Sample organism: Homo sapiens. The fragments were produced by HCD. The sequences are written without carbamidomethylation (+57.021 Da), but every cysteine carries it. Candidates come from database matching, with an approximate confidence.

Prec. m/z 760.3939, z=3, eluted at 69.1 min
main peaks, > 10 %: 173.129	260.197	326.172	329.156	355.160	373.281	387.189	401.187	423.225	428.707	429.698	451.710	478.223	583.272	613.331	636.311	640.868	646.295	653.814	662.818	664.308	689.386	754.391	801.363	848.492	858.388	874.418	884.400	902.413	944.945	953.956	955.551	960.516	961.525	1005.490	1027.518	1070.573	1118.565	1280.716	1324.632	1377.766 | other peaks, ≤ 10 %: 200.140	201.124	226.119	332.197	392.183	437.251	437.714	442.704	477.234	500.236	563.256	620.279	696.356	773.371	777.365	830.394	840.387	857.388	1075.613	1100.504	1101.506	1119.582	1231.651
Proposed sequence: RGDSFTHTPPLDPQELDILK (confidence 0.99)
Molecular formula: C101H159N27O33; Error: +0.2 ppm; Backbone bonds with an ion: 10 of 19; Neutral mass: 2278.160 Da; Order not shown by the fragments: R1-D3, S4-F5, P10-L11, P13-D17, L19-K20
Peak identities:
internal PQ: 226.12
y2: 260.20
internal PLD: 326.17
b3: 329.16
internal PQE: 355.16
y3: 373.28
b7-H2O++: 392.18
b7++: 401.19
internal PPLD: 423.23
b8-H2O++: 442.70
b8++: 451.71
b9++: 500.24
b5: 563.26
internal PQELD: 583.27
a6: 636.31
b6-H2O: 646.30
b12-H2O++: 653.81
b12++: 662.82
b6: 664.31
y12++: 689.39
internal PQELDI: 696.36
p-H2O+++: 754.39
a7: 773.37
b7: 801.36
a8: 874.42
b8-H2O: 884.40
b8: 902.41
b17-H2O++: 944.95
b17++: 953.96
y8: 955.55
y9: 1070.57
y11: 1280.72
b12: 1324.63
y12: 1377.77